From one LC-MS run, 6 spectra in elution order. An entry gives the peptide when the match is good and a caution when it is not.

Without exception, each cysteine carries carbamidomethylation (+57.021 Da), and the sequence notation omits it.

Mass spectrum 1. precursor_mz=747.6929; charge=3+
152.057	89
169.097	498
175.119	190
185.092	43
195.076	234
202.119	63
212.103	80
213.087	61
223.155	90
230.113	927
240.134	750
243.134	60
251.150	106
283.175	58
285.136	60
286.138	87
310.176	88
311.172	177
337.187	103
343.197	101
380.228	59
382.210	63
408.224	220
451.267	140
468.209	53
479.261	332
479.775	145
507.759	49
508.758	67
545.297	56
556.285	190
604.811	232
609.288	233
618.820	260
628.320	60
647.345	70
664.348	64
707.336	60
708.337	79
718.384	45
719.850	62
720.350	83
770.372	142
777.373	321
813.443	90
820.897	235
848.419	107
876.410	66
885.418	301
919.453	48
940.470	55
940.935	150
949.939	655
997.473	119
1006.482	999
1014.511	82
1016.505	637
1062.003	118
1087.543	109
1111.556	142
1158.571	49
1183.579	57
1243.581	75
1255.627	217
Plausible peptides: {"TQIEETTSDYDREKLQER": "99%"}
Assigned peaks:
y1 175.119
y7++ 479.775
y9++ 618.820
y11++ 719.850
y12++ 770.372
y13++ 820.897
y14++ 885.418
y15++ 949.939
y16++ 1006.482
b2 230.113
b3 343.197
y14-H2O++ 876.410
y15-H2O++ 940.935
y16-H2O++ 997.473
y17-NH3++ 1062.003
b2-H2O 212.103
b2-NH3 213.087
a2 202.119
internal IE 243.134
y11++ 13C 720.350

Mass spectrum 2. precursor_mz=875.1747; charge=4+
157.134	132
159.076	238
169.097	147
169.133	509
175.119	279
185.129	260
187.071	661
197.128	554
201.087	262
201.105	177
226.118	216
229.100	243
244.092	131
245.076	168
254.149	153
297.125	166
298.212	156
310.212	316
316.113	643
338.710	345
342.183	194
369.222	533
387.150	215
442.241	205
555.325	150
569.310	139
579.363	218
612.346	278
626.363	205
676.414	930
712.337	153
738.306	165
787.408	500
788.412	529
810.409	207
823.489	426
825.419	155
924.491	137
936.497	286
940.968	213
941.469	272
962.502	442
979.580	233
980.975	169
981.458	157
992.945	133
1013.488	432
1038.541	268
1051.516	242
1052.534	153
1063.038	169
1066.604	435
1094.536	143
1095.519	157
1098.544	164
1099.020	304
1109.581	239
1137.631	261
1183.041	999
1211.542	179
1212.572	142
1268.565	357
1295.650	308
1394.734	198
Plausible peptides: {"GVPVLVDGSQGAVHM(ox)PVDVQDLGCDFYAITGHK": "90%"}
Assigned peaks:
y4 442.241
y5 555.325
y6 626.363
y8 936.497
y9 1051.516
y10 1211.542
y11 1268.565
b3 254.149
Looks chimeric with: ADEAPMITLATAHPAKFPAAVEQASGVFPPLPPR (4+), giving y1 175.119, b2 187.071, b3 316.113, y3 369.222, b4 387.150, y5 579.363, y6 676.414, y10 1066.604, y13 1394.734

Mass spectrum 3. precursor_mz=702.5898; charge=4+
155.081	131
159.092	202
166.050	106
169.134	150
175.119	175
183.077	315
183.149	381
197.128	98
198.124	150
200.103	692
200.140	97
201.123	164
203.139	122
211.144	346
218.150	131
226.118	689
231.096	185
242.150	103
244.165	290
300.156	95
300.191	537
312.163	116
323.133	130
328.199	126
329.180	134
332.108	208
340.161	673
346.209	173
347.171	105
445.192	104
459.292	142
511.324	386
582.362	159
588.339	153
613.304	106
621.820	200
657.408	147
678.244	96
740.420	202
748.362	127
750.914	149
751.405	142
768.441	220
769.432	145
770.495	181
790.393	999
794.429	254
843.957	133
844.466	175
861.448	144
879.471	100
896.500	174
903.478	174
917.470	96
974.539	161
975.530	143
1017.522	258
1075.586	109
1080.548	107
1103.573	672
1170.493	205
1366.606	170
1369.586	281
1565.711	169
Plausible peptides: {"AQFTMLFDHYDPVPQNISDEIQAK": "90%"}
Assigned peaks:
y2 218.150
y3 346.209
y4 459.292
y5 588.339
y7 790.393
y8 903.478
y9 1017.522
y11++ 621.820
b2 200.103
b3 347.171
b11 1369.586
b13 1565.711
y2-H2O 200.140
y2-NH3 201.123
y3-H2O 328.199
y3-NH3 329.180
y11-NH3++ 613.304
b2-NH3 183.077
internal SDE 332.108
internal PQN 340.161
internal ISDE 445.192

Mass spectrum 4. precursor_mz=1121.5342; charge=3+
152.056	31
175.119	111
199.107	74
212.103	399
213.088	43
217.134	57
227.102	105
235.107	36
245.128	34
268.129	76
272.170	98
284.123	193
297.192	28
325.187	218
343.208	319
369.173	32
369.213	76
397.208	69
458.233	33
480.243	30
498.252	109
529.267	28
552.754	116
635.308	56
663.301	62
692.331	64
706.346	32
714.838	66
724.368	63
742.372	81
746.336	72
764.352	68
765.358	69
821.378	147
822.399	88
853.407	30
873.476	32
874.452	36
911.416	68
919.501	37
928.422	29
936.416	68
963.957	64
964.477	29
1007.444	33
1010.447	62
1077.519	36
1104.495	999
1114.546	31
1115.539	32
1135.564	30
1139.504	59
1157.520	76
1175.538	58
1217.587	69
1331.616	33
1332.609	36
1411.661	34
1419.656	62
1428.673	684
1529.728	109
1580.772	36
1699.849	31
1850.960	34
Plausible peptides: {"FSPDGQTVLFSLAQGGNTDLYAM(ox)NIASGQSTR": "60%"}
Assigned peaks:
y1 175.119
y6 635.308
y7 706.346
b2 235.107
y9-H2O++ 458.233
precursor-H2O+++ 1115.539

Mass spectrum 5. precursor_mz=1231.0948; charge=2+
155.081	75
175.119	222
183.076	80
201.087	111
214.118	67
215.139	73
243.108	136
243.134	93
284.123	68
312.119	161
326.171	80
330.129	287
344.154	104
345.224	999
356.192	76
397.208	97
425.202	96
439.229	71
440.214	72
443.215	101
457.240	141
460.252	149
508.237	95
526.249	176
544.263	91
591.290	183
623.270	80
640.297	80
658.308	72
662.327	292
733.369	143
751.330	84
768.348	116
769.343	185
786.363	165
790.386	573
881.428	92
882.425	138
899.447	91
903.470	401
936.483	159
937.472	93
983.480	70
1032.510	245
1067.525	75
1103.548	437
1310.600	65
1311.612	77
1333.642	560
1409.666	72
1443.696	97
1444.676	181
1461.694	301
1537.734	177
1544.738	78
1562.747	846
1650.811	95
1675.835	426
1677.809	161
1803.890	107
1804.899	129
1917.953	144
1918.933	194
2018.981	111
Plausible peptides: {"EAELTNQLTQTEAELGAAMDGLR": "99%"}
Assigned peaks:
y1 175.119
y3 345.224
y4 460.252
y5 591.290
y6 662.327
y7 733.369
y8 790.386
y9 903.470
y10 1032.510
y11 1103.548
y13 1333.642
y14 1461.694
y15 1562.747
y16 1675.835
y17 1803.890
y18 1917.953
y19 2018.981
b2 201.087
b3 330.129
b4 443.215
b5 544.263
b6 658.308
b7 786.363
b8 899.447
y14-H2O 1443.696
y14-NH3 1444.676
y15-H2O 1544.738
b2-H2O 183.076
b3-H2O 312.119
b4-H2O 425.202
b5-H2O 526.249
b6-H2O 640.297
b7-H2O 768.348
b7-NH3 769.343
b8-H2O 881.428
b8-NH3 882.425
internal LT 215.139
internal NQ 243.108
internal EL 243.134
internal TNQ 344.154
internal NQL 356.192
internal LTNQ 457.240
y17 13C 1804.899

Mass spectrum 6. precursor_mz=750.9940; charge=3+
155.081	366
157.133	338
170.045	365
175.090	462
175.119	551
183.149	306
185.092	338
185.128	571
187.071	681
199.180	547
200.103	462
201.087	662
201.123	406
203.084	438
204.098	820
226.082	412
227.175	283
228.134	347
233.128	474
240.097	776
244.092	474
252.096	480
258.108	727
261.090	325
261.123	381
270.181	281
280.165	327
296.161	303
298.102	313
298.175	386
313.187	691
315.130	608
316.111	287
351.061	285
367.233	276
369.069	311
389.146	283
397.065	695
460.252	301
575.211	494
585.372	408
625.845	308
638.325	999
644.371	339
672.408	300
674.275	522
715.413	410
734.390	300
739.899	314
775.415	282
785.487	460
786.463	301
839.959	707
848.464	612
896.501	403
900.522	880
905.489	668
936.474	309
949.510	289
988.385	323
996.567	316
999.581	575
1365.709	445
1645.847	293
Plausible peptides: {"AMEQDVEQGMEQMAGVLAENA": "90%"}
Assigned peaks:
y2 204.098
b2 203.084
b5 575.211
b6 674.275
b9 988.385
y2-NH3 187.071
y3-H2O 315.130
y3-NH3 316.111
a2 175.090

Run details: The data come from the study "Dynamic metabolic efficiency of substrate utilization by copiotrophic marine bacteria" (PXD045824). Species listed for the study: Alteromonas macleodii and Ruegeria pomeroyi DSS-3. Conditions of this sample: strain: DSS-3; material: cells; medium: glucose + acetate. Protease used: trypsin. Acquisition was done on Orbitrap Fusion.